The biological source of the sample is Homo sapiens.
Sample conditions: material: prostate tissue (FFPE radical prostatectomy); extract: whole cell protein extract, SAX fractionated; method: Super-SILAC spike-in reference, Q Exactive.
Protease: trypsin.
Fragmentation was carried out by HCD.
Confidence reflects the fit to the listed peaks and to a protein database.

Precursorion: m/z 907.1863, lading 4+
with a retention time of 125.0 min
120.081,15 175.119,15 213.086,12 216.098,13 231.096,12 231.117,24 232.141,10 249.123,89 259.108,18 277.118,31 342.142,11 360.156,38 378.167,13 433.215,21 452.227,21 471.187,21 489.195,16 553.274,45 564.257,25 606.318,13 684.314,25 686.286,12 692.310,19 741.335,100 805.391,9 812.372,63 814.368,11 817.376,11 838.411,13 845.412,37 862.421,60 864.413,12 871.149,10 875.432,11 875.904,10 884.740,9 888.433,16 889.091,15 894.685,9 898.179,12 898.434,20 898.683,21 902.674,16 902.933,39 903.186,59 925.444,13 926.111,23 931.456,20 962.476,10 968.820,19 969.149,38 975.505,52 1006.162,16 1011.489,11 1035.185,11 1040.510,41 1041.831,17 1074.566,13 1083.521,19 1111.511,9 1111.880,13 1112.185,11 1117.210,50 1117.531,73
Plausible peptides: {"EFTESQLQEGKHVIGLQMGSN[Deamidated]RGASQAGMTGYGR": 0.30, "EFTESQLQEGKHVIGLQ[Deamidated]MGSNRGASQAGMTGYGR": 0.20, "EFTESQLQ[Deamidated]EGKHVIGLQMGSNRGASQAGMTGYGR": 0.15, "EFTESQLQEGKHVIGLQMGSNRGASQ[Deamidated]AGMTGYGR": 0.10, "something else": 0.25}
Observed mass: 3624.716 Da
Fragment annotation, taking the likeliest candidate:
| m/z | ion |
|---|---|
| 120.081 | Imm-F |
| 175.119 | y1 |
| 213.086 | int TE-H2O |
| 216.098 | int SQ |
| 231.096 | int TE |
| 232.141 | y2 |
| 249.123 | a2 |
| 259.108 | b2-H2O |
| 277.118 | b2 |
| 360.156 | b3-H2O |
| 378.167 | b3 |
| 452.227 | y4 |
| 489.195 | b4-H2O |
| 553.274 | y5 |
| 684.314 | y6 |
| 741.335 | y7 |
| 805.391 | b14-NH3++ |
| 812.372 | y8 |
| 817.376 | b7-H2O |
| 845.412 | y25+++ |
| 888.433 | y26+++ |
| 902.674 | p-H2O++++ |
| 902.933 | p-NH3++++ |
| 903.186 | p-NH3++++ isotope |
| 962.476 | b27+++ |
| 968.820 | y28+++ |
| 969.149 | y28+++ isotope |
| 1011.489 | y29+++ |
| 1040.510 | y30+++ |
| 1083.521 | y31+++ |
| 1117.210 | y32+++ |